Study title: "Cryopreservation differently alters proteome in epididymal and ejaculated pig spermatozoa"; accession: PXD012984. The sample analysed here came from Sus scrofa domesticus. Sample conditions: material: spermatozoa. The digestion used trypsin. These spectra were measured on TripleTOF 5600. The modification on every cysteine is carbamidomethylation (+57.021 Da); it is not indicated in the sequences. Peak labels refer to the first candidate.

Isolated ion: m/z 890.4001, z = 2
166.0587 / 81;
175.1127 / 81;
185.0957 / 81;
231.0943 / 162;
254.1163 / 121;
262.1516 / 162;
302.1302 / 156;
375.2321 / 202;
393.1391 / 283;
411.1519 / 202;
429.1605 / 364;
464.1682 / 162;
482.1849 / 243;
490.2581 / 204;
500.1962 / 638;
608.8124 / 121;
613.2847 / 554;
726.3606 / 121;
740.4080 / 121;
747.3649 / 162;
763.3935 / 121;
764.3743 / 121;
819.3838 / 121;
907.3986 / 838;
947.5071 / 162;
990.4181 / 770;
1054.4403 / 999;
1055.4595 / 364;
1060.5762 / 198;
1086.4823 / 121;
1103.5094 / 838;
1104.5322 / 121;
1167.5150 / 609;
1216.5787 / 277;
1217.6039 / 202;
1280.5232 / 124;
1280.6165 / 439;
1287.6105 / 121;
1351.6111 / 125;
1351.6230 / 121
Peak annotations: [(1054.4403, "y8"), (907.3986, "y7"), (1103.5094, "y9-CH4SO"), (500.1962, "b5"), (1167.5150, "y9"), (613.2847, "b6"), (1280.6165, "y10"), (429.1605, "b4"), (482.1849, "b5-H2O"), (490.2581, "y4"), (375.2321, "y3"), (411.1519, "b4-H2O"), (262.1516, "y2"), (747.3649, "y6"), (726.3606, "b7"), (1351.6230, "y11")]
Candidate sequences: {"[Gln->pyro-Glu]-QSTEALIM[Oxidation]CEQDISR": "very strong"}
Elemental formula: C71H118N20O29S2
Intensity explained: 61%
Bond coverage: 9 of 14
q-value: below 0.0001
From protein: Testis specific 10 (TSGA10, A0A8D1HWX1)
Position in protein: 508-522
Taxon: Sus scrofa
Residues whose order the peaks leave open: Q1-E4, E10-Q11, S14-R15